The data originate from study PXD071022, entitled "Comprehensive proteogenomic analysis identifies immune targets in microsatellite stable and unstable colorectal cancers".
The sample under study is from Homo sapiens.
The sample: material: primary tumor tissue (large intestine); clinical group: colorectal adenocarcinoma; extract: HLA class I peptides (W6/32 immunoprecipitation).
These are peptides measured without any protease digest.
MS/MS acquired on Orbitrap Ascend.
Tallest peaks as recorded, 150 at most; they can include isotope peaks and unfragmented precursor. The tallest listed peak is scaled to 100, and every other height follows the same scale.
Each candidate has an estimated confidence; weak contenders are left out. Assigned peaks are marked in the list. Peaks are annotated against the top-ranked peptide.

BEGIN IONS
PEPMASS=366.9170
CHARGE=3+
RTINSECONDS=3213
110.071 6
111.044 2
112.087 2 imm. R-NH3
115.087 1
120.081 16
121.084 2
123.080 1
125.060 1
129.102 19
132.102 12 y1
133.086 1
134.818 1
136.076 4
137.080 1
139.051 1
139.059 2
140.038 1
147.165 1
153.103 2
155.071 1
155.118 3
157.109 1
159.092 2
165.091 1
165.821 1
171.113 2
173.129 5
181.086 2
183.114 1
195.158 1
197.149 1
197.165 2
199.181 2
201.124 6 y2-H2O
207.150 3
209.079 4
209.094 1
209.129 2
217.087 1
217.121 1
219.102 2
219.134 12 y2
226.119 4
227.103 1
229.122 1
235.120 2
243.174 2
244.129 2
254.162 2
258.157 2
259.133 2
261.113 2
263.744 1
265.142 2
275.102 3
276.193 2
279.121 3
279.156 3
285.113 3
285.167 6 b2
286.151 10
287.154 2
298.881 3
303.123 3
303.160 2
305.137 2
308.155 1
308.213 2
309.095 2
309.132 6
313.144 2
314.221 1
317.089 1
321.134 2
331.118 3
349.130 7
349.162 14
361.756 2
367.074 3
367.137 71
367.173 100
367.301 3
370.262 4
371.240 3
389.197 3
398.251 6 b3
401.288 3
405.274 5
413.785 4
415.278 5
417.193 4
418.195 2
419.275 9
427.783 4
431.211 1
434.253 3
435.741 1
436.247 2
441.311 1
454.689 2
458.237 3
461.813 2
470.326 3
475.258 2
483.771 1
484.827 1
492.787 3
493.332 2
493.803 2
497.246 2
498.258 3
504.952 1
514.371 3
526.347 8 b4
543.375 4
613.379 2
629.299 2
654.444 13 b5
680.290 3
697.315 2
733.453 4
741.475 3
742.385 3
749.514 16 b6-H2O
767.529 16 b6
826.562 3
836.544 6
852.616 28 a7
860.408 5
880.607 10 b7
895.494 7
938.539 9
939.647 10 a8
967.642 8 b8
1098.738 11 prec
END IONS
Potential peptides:
#1 RQLKKLISL (0.99)
Molecular formula: C50H95N15O12
Calculated monoisotopic mass: 1097.7285 Da
Bond coverage: 7 of 8
Protein match: Androgen-induced gene 1 protein (AIG1, Q9NVV5)
Location: 77-85
Taxon: Homo sapiens
Precursor neutral mass: 1097.729 Da
Order not shown by the fragments: R1-Q2